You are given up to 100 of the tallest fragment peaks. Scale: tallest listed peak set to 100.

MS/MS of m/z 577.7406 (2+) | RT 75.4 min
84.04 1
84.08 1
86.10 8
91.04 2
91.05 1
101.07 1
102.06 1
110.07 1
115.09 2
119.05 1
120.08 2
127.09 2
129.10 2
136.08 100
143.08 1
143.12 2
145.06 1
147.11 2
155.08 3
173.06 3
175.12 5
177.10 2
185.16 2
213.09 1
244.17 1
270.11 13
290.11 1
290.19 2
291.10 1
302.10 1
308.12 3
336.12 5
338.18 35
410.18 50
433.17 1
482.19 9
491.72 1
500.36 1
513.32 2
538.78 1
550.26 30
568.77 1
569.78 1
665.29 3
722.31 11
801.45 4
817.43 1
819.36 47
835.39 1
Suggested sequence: DGYPGDPDYR (99%)
Monoisotopic mass: 1153.4676 Da
Mass error: -0.8 ppm
Backbone bonds with an ion: 7 of 9
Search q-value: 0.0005
Fragment matches: 127.09 = int. PG-CO, 136.08 = imm Y, 145.06 = a(2), 155.08 = int. PG, 173.06 = b(2), 175.12 = y(1), 213.09 = int. DP, 270.11 = int. PGD, 308.12 = a(3), 336.12 = b(3), 338.18 = y(2), 410.18 = y(7)(2+), 433.17 = b(4), 482.19 = int. PGDPD, 491.72 = y(8)(2+), 550.26 = y(4), 665.29 = y(5), 722.31 = y(6), 819.36 = y(7)

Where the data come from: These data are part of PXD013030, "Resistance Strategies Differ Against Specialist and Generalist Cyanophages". Peptides were generated by digestion with trypsin. MS2 spectra: HCD, acquired on Q Exactive.